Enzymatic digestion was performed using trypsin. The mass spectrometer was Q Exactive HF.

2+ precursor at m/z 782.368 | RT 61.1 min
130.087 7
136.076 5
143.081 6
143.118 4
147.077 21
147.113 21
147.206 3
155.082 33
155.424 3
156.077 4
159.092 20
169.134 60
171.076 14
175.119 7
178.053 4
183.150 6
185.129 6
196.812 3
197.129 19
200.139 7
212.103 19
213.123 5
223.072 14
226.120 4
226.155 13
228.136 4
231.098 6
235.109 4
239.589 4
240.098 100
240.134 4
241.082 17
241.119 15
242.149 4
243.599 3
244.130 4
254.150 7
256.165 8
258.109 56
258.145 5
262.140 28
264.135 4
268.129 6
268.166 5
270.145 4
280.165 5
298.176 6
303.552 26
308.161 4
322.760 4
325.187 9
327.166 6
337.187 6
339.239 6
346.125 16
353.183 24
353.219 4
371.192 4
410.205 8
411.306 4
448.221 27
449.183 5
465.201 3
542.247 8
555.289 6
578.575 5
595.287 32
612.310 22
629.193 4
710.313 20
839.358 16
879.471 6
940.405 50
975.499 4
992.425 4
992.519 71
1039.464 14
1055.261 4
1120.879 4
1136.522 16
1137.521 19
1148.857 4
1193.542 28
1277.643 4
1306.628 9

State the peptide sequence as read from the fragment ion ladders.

With m/z 782.368 and charge 2+, the precursor has a neutral mass of 1562.721 Da.

The y series is read from the C-terminus and starts from water plus a proton (19.018):
y1 147.113: +128.095 = K
y2 262.140: +115.027 = D
y3 448.221: +186.081 = W
y4 595.287: +147.066 = F
y5 710.313: +115.026 = D
y6 839.358: +129.045 = perhaps E
y7 940.405: +101.047 = T
y8 1039.464: +99.059 = V
y9 1136.522: +97.058 = P
y10 1193.542: +57.020 = G
y11 1306.628: +113.086 = L/I
From: last y ion; to: whole peptide (MH+); difference: 257.10 = a gap, perhaps A + W, or C(+57.02) + P, or E + Q

b series | from N-terminus | start H+ (1.007):
b2 258.109: +257.102 = a gap, perhaps A + W, or C(+57.02) + P, or E + Q
b3 371.192: +113.083 = L/I

Reading, N- to C-terminus: (257.102 Da)LGPVT(129.045 Da)DFWDK (unresolved stretches are given as masses). Any L could be I.

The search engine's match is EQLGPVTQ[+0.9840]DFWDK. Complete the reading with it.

Gap 257.102 -> EQ (257.101)
Gap 129.045 -> Q[+0.9840] (129.043)
The whole peptide comes to 1562.725 Da, against 1562.721 measured.

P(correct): 90%
Peak annotations:
- 147.113: y1
- 262.140: y2
- 448.221: y3
- 595.287: y4
- 710.313: y5
- 839.358: y6
- 940.405: y7
- 1039.464: y8
- 1136.522: y9
- 1193.542: y10
- 1306.628: y11
- 258.109: b2
- 371.192: b3
- 130.087: y1-NH3
- 244.130: y2-H2O
- 240.098: b2-H2O
- 241.082: b2-NH3
- 353.183: b3-H2O
- 410.205: b4-H2O
- 155.082: internal-GP
- 169.134: internal-PV-CO
- 197.129: internal-PV
- 231.098: internal-TQ[+0.9840]
- 242.149: internal-QL
- 254.150: internal-GPV
- 268.166: internal-LGP
- 280.165: internal-PVT-H2O
- 298.176: internal-PVT
- 346.125: internal-TQ[+0.9840]D
- 449.183: internal-DFW
- 542.247: internal-PVTQ[+0.9840]D
- 159.092: imm W
- 1137.521: y9 isotope